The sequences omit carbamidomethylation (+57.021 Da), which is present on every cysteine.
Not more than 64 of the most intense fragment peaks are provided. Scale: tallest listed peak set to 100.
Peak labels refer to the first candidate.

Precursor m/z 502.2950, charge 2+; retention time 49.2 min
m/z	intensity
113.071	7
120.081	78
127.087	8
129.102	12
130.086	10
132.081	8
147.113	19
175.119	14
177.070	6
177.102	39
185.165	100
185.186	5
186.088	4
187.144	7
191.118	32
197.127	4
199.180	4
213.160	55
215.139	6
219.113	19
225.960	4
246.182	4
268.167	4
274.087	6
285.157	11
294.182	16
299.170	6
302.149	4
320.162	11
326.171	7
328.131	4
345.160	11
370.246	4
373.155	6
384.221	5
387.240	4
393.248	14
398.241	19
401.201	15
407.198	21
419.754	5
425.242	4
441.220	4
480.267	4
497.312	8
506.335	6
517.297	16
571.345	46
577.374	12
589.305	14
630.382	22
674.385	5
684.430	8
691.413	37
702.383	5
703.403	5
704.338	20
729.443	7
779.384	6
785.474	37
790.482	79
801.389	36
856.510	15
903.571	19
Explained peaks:
  147.11 y1
  246.18 y2
  571.35 y5
  684.43 y6
  785.47 y7
  393.25 y7++
  856.51 y8
  219.11 b2
  320.16 b3
  129.10 y1-H2O
  130.09 y1-NH3
  419.75 y8-H2O++
  302.15 b3-H2O
  191.12 a2
  326.17 int(LPD)
  425.24 int(PDLV)
  120.08 immonium F
Candidate peptides: {"FATLPDLVK": 0.99}
Modified residues: none
Chemical formula: C48H78N10O13
Calculated mass: 1002.5750 Da
Mass error: +0.5 ppm
Share of listed intensity explained: 32%
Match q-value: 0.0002
Observed mass: 1002.575 Da

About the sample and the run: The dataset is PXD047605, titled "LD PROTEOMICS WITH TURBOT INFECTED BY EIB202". Sample origin: Scophthalmus maximus. Experimental condition: material: liver lipid droplets; time: 48 hours post-injection; treatment: PBS injection (control). Proteins were digested with trypsin. Measured on Q Exactive HF (HCD).